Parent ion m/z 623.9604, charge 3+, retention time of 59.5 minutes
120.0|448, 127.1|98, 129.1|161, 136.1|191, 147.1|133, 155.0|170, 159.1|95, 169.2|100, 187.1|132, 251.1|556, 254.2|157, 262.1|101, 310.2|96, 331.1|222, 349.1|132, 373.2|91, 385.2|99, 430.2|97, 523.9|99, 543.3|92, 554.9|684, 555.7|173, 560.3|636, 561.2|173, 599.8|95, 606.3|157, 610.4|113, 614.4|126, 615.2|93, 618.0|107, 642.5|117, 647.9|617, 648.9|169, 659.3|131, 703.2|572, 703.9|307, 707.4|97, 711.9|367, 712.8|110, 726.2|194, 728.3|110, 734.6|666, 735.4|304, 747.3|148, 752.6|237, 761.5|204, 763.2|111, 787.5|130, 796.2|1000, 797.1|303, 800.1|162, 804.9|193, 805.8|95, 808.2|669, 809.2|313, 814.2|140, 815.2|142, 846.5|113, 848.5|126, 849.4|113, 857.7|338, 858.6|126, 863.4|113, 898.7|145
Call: GGFSVQGEPSGAHVPC[Carbamidomethyl]QR
Estimated probability: 99%
Other possibilities: none
Mods: carbamidomethylation on C16 | Elemental formula: C78H120N26O26S | Theoretical neutral mass: 1868.8588 Da | Precursor mass error: +0.3 ppm | Matched intensity: 40% | Backbone bonds with an ion: 9 of 17 | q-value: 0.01 | Protein's organism: Mus musculus | Stretches of unproven order: G1-F3, G7-E8, P9-A12, P15-Q17
What each peak is: immonium F 120.0, b3+ 262.1, b4-H2O+ 331.1, b4+ 349.1, b9++ or b5-H2O+ 430.2, y4-NH3+ 543.3, y10++ 554.9, y4+ 560.3, y4+ 13C 561.2, b13++ 606.3, y12++ 647.9, y5+ 659.3, y13++ 711.9, y14++ 761.5, y6+ 796.2, y6+ 13C 797.1, y15++ 804.9, b17++ 848.5

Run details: Organism(s): Mus musculus. Conditions of this sample: material: foetal testis; time: embryonic day 16.5; genotype: wild type; treatment: benzonase; extract: anti-HA immunoprecipitation. Protease used: trypsin. For these measurements the instrument was Orbitrap Fusion Lumos and fragmentation was done by HCD. Fragment tolerance: 0.5 m/z.